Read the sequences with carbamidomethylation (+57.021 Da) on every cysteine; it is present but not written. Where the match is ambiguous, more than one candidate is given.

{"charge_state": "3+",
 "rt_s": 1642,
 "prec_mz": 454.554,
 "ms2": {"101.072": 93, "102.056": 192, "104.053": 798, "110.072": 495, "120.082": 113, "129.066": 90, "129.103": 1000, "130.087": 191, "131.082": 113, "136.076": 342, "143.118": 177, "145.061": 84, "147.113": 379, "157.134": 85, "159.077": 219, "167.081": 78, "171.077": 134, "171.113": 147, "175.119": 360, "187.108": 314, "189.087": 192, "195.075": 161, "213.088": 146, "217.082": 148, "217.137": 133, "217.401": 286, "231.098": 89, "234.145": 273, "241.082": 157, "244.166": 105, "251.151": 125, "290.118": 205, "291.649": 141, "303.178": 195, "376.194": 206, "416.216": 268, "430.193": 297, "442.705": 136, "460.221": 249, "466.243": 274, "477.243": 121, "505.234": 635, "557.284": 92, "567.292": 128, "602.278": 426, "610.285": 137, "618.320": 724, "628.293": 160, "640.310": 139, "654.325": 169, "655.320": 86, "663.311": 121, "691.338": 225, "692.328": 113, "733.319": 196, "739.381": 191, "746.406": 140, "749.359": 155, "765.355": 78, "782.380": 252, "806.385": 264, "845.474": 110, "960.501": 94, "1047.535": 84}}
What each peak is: 175.12 (y1 +R), 303.18 (y2 +Q), 466.24 (y3 +Y), 567.29 (y4 +T), 654.33 (y5 +S), 782.38 (y6 +Q), 460.22 (y7^2+ +H), 765.36 (y6-NH3), 241.08 (b2-H2O), 102.06 (a1), 231.10 (a2), 101.07 (immonium Q), 110.07 (immonium H), 136.08 (immonium Y)
Candidate: EEALHQSTYQR
Est. probability: 99%
Modified residues: none
Elemental formula: C57H88N18O21
Backbone bonds with an ion: 7 of 10
Taxon: Homo sapiens
Precursor neutral mass: 1360.640 Da
Probable co-eluting peptide: TGMIESNR [z=2] - 159.08 (b2), 290.12 (b3), 376.19 (y3), 505.23 (y4), 618.32 (y5), 733.32 (b7), 749.36 (y6), 806.39 (y7)

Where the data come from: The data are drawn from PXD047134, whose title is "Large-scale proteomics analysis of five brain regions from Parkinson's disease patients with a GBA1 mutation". This one is from Homo sapiens. Experimental condition: material: brain tissue; clinical group: idiopathic Parkinson's disease. Digestion protease: trypsin. Spectra from Q Exactive HF, fragmentation method HCD.